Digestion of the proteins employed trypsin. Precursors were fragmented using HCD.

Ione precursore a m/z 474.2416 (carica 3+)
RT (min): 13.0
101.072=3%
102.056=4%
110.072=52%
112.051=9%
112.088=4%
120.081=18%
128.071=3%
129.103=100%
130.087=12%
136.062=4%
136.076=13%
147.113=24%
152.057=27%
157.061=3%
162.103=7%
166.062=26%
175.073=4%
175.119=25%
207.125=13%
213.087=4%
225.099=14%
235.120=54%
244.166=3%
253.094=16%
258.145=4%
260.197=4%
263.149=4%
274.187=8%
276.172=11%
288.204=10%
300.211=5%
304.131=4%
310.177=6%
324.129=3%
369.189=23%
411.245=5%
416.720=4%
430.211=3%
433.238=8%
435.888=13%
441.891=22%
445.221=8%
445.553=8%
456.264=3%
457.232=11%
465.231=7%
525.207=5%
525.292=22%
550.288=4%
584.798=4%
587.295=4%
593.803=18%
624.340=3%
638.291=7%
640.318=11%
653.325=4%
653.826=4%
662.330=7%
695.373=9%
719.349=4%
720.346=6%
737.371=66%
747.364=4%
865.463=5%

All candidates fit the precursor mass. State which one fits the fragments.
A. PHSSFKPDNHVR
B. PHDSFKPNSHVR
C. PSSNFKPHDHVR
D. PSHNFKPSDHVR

The answer is A. Compare the matched b and y ions: 14 for A, 6 for B, 4 for C and 5 for D.

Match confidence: 0.99
Marked peaks:
- H immonium, 110.07
- R-NH3 immonium, 112.09
- F immonium, 120.08
- int. SS-H2O, 157.06
- int. SS, 175.07
- y1, 175.12
- a2, 207.13
- int. PD, 213.09
- int. HS, 225.10
- b2, 235.12
- y4++, 263.15
- y2, 274.19
- int. FK, 276.17
- y6++, 369.19
- y3, 411.25
- y7++, 433.24
- y11+++, 441.89
- y4, 525.29
- y9++, 550.29
- y10-H2O++, 584.80
- y10++, 593.80
- y5, 640.32
- y11-H2O++, 653.33
- y11-H2O++ M+1, 653.83
- y11++, 662.33
- y6-NH3, 720.35
- y6, 737.37
- y7, 865.46